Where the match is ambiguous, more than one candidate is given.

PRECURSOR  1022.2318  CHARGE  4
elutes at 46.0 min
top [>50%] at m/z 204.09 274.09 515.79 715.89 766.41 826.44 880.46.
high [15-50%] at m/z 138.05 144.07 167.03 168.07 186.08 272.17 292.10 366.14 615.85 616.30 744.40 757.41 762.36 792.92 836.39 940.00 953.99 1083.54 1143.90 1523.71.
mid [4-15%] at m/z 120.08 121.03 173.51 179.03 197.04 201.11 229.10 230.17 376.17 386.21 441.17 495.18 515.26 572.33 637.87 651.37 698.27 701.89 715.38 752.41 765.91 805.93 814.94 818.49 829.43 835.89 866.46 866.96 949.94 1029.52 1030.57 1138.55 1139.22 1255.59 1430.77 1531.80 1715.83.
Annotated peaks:
120.08: F immonium
138.05: HexNAc fragment oxonium
144.07: HexNAc fragment oxonium
168.07: HexNAc-2H2O oxonium
186.08: HexNAc-H2O oxonium
201.11: internal PM-CO
204.09: HexNAc oxonium
229.10: internal PM
230.17: tag ion
272.17: y2
274.09: NeuAc-H2O oxonium
292.10: NeuAc oxonium
366.14: HexHexNAc oxonium
376.17: internal PMF
386.21: y3
441.17: internal PGNGD
515.26: y4
515.79: b5²⁺
572.33: b6²⁺
615.85: b7²⁺
616.30: y5
651.37: b8²⁺
715.89: b9²⁺
757.41: b10-H2O²⁺
762.36: y14²⁺
766.41: b10²⁺
805.93: b11-H2O²⁺
814.94: b11²⁺
818.49: b3
826.44: y7
835.89: y15²⁺
836.39: y15²⁺ isotope
880.46: b12²⁺
949.94: y17²⁺
953.99: b13²⁺
1030.57: b5
1083.54: y9
1143.90: Y0³⁺
1255.59: y11
1430.77: b9
1523.71: y14
1531.80: b10
Best candidate: (tmt)-AC(cam)K(tmt)PDLSAETPMFPGNGDEQPLTENPR plus O-linked sugar of composition HexNAc1Hex1NeuAc1 (+656.228 Da), site not determined
Posterior probability: 90%

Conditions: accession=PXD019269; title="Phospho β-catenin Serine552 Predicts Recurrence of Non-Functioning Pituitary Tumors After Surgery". Organism: Homo sapiens. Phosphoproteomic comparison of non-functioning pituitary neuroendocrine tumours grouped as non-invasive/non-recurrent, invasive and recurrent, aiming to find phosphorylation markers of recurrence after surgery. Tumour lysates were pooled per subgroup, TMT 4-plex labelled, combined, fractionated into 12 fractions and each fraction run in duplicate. SDS lysis of frozen tumour tissue, pooling per subgroup, trypsin digestion, TMT 4-plex labelling, basic pH RP fractionation into 12 fractions, TiO2 phosphopeptide enrichment; nanoLC-MS/MS on Orbitrap Fusion/Velos, HCD, data-dependent. Sample conditions: material: pituitary tumour tissue; clinical group: non-functioning pituitary tumour; extract: TiO2 phosphopeptide enrichment; tmt channels: non-invasive/non-recurrent (126), invasive (127, 129), recurrent (130); fraction: bRPLC fraction 5. Peptides were generated by digestion with trypsin. Ions fragmented via HCD.